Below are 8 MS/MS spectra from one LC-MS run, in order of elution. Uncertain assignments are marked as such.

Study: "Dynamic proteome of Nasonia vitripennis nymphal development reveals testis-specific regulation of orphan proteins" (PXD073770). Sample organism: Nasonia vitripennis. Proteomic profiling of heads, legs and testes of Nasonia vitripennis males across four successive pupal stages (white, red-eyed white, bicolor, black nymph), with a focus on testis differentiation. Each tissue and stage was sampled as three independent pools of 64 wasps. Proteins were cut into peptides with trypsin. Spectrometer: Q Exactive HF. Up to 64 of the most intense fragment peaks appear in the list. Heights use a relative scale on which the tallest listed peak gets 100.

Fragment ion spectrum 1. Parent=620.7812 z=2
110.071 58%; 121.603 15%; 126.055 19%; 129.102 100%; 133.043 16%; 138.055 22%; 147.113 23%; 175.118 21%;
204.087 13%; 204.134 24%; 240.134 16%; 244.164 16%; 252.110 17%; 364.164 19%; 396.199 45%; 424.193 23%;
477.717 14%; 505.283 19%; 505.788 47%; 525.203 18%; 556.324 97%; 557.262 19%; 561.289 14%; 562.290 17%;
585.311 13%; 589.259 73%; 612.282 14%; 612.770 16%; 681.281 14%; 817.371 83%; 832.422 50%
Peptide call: TANHPC(cam)PVC(cam)GK
Confidence: very high, 99%
Not ruled out: none in contention
Matched intensity: 44%
Annotated peaks: 147.113 (y1) | 204.134 (y2) | 364.164 (y3) | 817.371 (y7) | 477.717 (y8²⁺) | 424.193 (b4) | 681.281 (b6) | 129.102 (y1-H2O) | 396.199 (a4) | 110.071 (imm. H) | 133.043 (imm. C(cam))

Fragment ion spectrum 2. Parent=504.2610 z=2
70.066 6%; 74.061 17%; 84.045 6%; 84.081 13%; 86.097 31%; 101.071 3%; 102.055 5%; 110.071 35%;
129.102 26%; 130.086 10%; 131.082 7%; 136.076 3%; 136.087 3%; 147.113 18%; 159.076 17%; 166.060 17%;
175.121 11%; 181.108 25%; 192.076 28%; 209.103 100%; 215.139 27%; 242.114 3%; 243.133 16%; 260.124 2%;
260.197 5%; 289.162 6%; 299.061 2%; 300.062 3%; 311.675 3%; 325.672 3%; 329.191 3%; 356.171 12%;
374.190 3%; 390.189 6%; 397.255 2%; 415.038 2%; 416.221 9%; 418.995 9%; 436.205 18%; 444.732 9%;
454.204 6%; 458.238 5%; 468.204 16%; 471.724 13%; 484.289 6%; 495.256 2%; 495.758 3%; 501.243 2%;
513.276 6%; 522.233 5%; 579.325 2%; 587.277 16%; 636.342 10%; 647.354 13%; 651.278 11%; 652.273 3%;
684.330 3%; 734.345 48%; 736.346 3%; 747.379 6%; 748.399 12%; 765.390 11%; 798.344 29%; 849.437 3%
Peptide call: TGTTYSHIK
Confidence: very high, 99%
Not ruled out: none in contention
Matched intensity: 32%
Annotated peaks: 147.113 (y1) | 260.197 (y2) | 397.255 (y3) | 484.289 (y4) | 647.354 (y5) | 748.399 (y6) | 159.076 (b2) | 260.124 (b3) | 129.102 (y1-H2O) | 130.086 (y1-NH3) | 416.221 (y7-H2O²⁺) | 444.732 (y8-H2O²⁺) | 242.114 (b3-H2O) | 74.061 (a1) | 131.082 (a2) | 495.256 (parent-H2O²⁺) | 501.243 (YSHI internal) | 84.081 (imm. K-NH3) | 86.097 (imm. L/I) | 110.071 (imm. H) | 136.076 (imm. Y) | 495.758 (parent-H2O²⁺ M+1)
Probable co-eluting peptide: AHFEEAM(ox)R [z=2] - 175.121 (y1) | 209.103 (b2) | 356.171 (b3) | 522.233 (y4) | 651.278 (y5) | 798.344 (y6)

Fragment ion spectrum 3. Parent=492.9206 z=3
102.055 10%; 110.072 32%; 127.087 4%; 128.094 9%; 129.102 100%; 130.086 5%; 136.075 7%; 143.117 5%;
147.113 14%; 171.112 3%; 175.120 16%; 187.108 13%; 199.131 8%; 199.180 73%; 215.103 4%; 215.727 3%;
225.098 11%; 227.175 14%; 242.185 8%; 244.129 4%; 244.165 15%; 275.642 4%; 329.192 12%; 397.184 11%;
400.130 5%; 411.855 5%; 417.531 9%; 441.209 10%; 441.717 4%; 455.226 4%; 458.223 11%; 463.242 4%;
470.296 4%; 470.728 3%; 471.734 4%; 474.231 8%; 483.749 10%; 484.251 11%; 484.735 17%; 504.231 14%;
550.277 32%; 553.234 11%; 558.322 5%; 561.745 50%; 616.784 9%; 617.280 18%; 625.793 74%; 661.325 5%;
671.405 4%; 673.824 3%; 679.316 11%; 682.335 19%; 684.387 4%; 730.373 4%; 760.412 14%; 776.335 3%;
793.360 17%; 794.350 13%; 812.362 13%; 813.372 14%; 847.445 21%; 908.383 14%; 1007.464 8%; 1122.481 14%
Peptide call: LLKDVDNESC(cam)RK
Confidence: very high, 99%
Not ruled out: none in contention
Matched intensity: 67%
Annotated peaks: 147.113 (y1) | 463.242 (y3) | 550.277 (y4) | 275.642 (y4²⁺) | 679.316 (y5) | 793.360 (y6) | 397.184 (y6²⁺) | 908.383 (y7) | 1007.464 (y8) | 504.231 (y8²⁺) | 1122.481 (y9) | 561.745 (y9²⁺) | 625.793 (y10²⁺) | 417.531 (y10³⁺) | 682.335 (y11²⁺) | 455.226 (y11³⁺) | 227.175 (b2) | 470.296 (b4) | 684.387 (b6) | 129.102 (y1-H2O) | 130.086 (y1-NH3) | 776.335 (y6-NH3) | 553.234 (y9-NH3²⁺) | 616.784 (y10-H2O²⁺) | 617.280 (y10-NH3²⁺) | 673.824 (y11-NH3²⁺) | 199.180 (a2) | 187.108 (DV-CO internal) | 215.103 (DV internal) | 242.185 (LK internal) | 244.129 (KD internal) | 458.223 (KDVD internal) | 102.055 (imm. E)

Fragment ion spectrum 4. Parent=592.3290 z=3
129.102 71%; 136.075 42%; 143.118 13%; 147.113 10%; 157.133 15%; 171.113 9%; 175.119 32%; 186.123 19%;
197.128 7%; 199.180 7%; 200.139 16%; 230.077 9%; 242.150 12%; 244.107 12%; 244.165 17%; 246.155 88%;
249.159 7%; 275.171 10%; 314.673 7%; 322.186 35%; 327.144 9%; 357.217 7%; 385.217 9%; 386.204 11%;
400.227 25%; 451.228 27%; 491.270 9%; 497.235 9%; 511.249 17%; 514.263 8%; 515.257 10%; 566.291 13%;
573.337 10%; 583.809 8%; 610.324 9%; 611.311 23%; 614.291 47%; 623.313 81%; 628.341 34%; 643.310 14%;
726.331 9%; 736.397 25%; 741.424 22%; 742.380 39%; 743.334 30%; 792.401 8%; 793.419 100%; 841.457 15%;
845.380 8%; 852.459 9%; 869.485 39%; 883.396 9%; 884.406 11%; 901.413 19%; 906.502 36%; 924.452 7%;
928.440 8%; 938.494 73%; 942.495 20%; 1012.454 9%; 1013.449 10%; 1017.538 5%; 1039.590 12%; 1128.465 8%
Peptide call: AKVNSQLQIGLGYQQK
Confidence: very high, 99%
Not ruled out: none in contention
Matched intensity: 43%; Protein: Voltage-dependent anion-selective channel protein 3 (100120516, A0A7M7GKF6); Residues: 235-250
Annotated peaks: 147.113 (y1) | 275.171 (y2) | 566.291 (y4) | 623.313 (y5) | 736.397 (y6) | 793.419 (y7) | 906.502 (y8) | 200.139 (b2) | 628.341 (b6) | 314.673 (b6²⁺) | 741.424 (b7) | 869.485 (b8) | 1039.590 (b10) | 129.102 (y1-H2O) | 385.217 (y3-H2O) | 386.204 (y3-NH3) | 1017.538 (y9-NH3) | 610.324 (b6-H2O) | 611.311 (b6-NH3) | 136.075 (imm. Y)
Probable co-eluting peptide: GKVDNLDEGTEYEFR [z=3] - 175.119 (y1) | 186.123 (b2) | 322.186 (y2) | 451.228 (y3) | 514.263 (b5) | 614.291 (y4) | 743.334 (y5) | 928.440 (b9)

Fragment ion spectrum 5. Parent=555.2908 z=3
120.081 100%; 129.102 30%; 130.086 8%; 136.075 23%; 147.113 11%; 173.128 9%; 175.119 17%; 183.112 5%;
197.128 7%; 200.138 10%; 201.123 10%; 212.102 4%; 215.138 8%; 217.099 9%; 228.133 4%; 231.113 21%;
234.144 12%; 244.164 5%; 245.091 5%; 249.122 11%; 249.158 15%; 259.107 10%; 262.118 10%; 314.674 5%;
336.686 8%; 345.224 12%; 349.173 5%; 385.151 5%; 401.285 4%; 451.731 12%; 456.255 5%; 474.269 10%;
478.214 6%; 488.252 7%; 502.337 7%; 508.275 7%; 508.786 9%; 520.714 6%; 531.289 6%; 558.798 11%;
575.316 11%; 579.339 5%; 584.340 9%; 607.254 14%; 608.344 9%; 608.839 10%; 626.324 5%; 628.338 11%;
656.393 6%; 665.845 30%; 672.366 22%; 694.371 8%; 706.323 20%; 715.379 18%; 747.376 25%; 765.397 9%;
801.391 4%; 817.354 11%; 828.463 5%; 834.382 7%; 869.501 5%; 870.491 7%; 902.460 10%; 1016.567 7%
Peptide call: EFGNSLFNVHMLKK
Confidence: high, 90%
Not ruled out: none in contention
Matched intensity: 30%
Annotated peaks: 147.113 (y1) | 656.393 (y5) | 869.501 (y7) | 1016.567 (y8) | 508.786 (y8²⁺) | 608.839 (y10²⁺) | 694.371 (y12²⁺) | 129.102 (y1-H2O) | 130.086 (y1-NH3) | 259.107 (b2-H2O) | 249.122 (a2) | 474.269 (LFNV internal) | 120.081 (imm. F)

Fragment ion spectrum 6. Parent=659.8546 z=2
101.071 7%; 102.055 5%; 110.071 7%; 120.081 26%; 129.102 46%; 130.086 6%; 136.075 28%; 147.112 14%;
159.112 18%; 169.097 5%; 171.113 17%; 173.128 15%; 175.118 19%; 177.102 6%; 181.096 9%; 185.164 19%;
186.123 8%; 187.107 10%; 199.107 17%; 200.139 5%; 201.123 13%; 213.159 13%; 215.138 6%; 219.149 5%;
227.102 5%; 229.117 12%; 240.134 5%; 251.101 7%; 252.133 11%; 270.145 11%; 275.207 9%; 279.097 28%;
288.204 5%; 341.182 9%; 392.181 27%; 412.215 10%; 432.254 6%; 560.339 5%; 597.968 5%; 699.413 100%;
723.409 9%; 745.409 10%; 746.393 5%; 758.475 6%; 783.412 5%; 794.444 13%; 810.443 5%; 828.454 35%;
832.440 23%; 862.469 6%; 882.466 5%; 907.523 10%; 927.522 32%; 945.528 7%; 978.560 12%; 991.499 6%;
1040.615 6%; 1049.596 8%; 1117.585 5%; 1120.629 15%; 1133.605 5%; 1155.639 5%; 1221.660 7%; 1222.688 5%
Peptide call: YDIVEPGIVSAR
Confidence: very high, 99%
Not ruled out: none in contention
Matched intensity: 37%; Protein: Methionine aminopeptidase (100116923, A0A7M7H6X3); Residues: 39-50
Annotated peaks: 175.118 (y1) | 432.254 (y4) | 699.413 (y7) | 828.454 (y8) | 927.522 (y9) | 1040.615 (y10) | 1155.639 (y11) | 279.097 (b2) | 392.181 (b3) | 810.443 (y8-H2O) | 251.101 (a2) | 102.055 (imm. E) | 136.075 (imm. Y)

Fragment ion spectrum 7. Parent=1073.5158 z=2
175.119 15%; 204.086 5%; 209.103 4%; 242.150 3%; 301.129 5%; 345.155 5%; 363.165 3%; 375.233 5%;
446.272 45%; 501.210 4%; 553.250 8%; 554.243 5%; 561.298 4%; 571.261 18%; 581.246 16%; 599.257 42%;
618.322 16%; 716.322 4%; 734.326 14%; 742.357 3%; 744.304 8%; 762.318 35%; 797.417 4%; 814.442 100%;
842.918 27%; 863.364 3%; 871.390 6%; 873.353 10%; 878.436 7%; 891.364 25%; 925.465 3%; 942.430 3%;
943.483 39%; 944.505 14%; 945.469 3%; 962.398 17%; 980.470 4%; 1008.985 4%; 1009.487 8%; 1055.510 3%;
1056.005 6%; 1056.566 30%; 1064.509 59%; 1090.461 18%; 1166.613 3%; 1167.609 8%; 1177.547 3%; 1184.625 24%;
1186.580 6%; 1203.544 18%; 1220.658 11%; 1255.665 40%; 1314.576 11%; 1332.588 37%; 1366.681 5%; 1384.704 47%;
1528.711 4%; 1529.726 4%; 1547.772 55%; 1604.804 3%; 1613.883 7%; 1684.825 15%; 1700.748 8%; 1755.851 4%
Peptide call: EGGFAHYEAQLEPVGDASLR
Confidence: very high, 99%
Not ruled out: none in contention
Matched intensity: 89%
Annotated peaks: 175.119 (y1) | 375.233 (y3) | 446.272 (y4) | 561.298 (y5) | 618.322 (y6) | 814.442 (y8) | 943.483 (y9) | 1056.566 (y10) | 1184.625 (y11) | 1255.665 (y12) | 1384.704 (y13) | 1547.772 (y14) | 1684.825 (y15) | 842.918 (y15²⁺) | 1755.851 (y16) | 878.436 (y16²⁺) | 1008.985 (y19²⁺) | 599.257 (b6) | 762.318 (b7) | 891.364 (b8) | 962.398 (b9) | 1090.461 (b10) | 1203.544 (b11) | 1332.588 (b12) | 1528.711 (b14) | 1700.748 (b16) | 797.417 (y8-NH3) | 925.465 (y9-H2O) | 1166.613 (y11-H2O) | 1167.609 (y11-NH3) | 581.246 (b6-H2O) | 744.304 (b7-H2O) | 873.353 (b8-H2O) | 1314.576 (b12-H2O) | 571.261 (a6) | 734.326 (a7) | 863.364 (a8) | 1064.509 (parent-H2O²⁺) | 209.103 (AH internal) | 242.150 (QL internal) | 301.129 (HY internal) | 501.210 (AHYE internal) | 1009.487 (y19²⁺ M+1) | 1529.726 (b14 M+1)

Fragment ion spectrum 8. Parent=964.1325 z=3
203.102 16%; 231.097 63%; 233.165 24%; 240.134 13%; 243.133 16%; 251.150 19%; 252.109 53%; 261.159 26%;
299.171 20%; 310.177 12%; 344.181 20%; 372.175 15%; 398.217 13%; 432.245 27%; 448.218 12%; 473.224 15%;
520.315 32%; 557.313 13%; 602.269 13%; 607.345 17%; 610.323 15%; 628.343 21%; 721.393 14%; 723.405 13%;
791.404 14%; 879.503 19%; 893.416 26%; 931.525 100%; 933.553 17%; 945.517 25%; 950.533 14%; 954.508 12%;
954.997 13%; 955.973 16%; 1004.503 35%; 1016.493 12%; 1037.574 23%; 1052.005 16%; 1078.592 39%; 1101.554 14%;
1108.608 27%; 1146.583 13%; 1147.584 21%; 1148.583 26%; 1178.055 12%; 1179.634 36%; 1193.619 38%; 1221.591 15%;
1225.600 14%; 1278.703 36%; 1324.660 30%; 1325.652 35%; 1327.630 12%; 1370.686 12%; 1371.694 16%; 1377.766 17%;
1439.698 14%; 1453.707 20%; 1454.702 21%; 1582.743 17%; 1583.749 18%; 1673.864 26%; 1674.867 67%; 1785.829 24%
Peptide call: LFFQNENSPISPM(ox)HDIPLFADEANK
Confidence: low, 60%
Not ruled out: none in contention
Annotated peaks: 1004.503 (y9) | 955.973 (y17²⁺) | 1178.055 (y21²⁺) | 261.159 (b2) | 893.416 (b7) | 233.165 (a2)